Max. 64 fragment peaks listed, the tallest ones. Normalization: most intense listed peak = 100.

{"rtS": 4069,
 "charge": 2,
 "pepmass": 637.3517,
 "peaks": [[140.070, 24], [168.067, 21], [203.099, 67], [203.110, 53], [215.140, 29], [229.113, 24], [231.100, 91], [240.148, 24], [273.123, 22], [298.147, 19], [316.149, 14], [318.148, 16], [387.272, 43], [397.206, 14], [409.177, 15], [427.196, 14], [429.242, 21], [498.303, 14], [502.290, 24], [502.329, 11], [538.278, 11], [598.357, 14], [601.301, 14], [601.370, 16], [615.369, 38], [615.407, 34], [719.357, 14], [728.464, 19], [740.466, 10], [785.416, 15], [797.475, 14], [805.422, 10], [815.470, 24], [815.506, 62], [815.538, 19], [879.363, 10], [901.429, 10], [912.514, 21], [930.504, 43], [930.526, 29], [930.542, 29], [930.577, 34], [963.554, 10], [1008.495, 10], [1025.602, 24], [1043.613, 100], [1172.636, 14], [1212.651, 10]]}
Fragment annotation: 387.272: y3+; 502.290: y4+; 728.464: y6+; 815.506: y7+; 930.526: y8+; 1043.613: y9+; 1172.636: y10+; 231.100: b2+; 598.357: y5-NH3+; 797.475: y7-H2O+; 912.514: y8-H2O+; 1025.602: y9-H2O+; 203.099: a2+; 316.149: int. LDS
Match: TELDSILDVLR
ID confidence: confident
Calculated mass: 1272.6925 Da
Mass error: -2.9 ppm
Share of listed intensity explained: 44%
Bonds covered: 7 of 10
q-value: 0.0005
Protein match: Centrosomal protein of 162 kDa (Cep162, Q6ZQ06)
Residues: 1371-1381
Observed mass: 1272.689 Da

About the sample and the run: Organism(s): Mus musculus. Sample details: material: testis; genotype: PRSS37-EGFP knock-in heterozygous; extract: anti-GFP immunoprecipitation. For digestion, trypsin was used. Acquired on TripleTOF 5600.